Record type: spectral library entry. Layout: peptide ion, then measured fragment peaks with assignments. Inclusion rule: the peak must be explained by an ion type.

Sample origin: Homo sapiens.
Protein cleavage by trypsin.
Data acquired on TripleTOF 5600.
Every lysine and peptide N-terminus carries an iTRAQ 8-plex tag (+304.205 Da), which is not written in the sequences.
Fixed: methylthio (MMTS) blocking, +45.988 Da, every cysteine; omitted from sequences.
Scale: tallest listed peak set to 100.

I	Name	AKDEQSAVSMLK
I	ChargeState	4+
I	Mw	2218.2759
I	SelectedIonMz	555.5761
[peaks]
305.212(28) <intact tag>
376.243(13) <b1>
404.778(6) <b2^2>
451.313(100) <y1>
462.287(13) <b3^2>
526.809(11) <b4^2>
564.395(34) <y2>
590.835(8) <b5^2>
634.363(13) <b6^2>
719.415(6) <b8^2>
753.918(20) <b9-H2O^2>
923.551(4) <b3>
935.567(3) <y6-NH3>
1249.703(11) <b6-H2O>
1320.719(8) <b7-H2O>
1338.741(17) <b7>
Posterior probability: 0.99

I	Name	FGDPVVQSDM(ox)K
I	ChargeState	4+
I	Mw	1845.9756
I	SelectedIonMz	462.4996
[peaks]
305.209(33) <intact tag>
424.275(13) <a1>
451.312(66) <y1>
452.276(27) <b1>
509.298(19) <b2>
624.321(100) <b3>
721.372(7) <b4>
800.406(6) <y4>
820.436(11) <b5>
910.455(5) <y5-H2O>
Posterior probability: 0.99

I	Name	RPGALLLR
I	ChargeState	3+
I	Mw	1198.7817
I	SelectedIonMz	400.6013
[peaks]
158.093(56) <y1-NH3>
175.119(100) <y1>
226.118(49) <PGA internal>
231.157(22) <b1^2>
271.172(25) <y2-NH3>
288.202(34) <y2>
305.210(37) <intact tag>
514.377(12) <y4>
585.405(19) <y5>
598.354(25) <b3-NH3>
642.427(41) <y6>
686.421(28) <b4>
739.489(66) <y7>
799.513(22) <b5>
912.578(24) <b6>
Posterior probability: 0.99

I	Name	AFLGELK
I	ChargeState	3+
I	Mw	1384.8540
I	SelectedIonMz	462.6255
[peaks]
187.073(15) <GE internal>
282.705(2) <y2^2>
305.215(16) <intact tag>
318.181(3) <FLG internal>
348.255(7) <a1>
376.249(88) <b1>
451.316(100) <y1>
495.320(24) <a2>
523.316(77) <b2>
564.402(27) <y2>
608.407(6) <a3>
636.397(15) <b3>
675.433(2) <y3-H2O>
693.433(30) <b4>
750.464(11) <y4>
794.475(5) <a5>
822.458(27) <b5>
Posterior probability: 0.98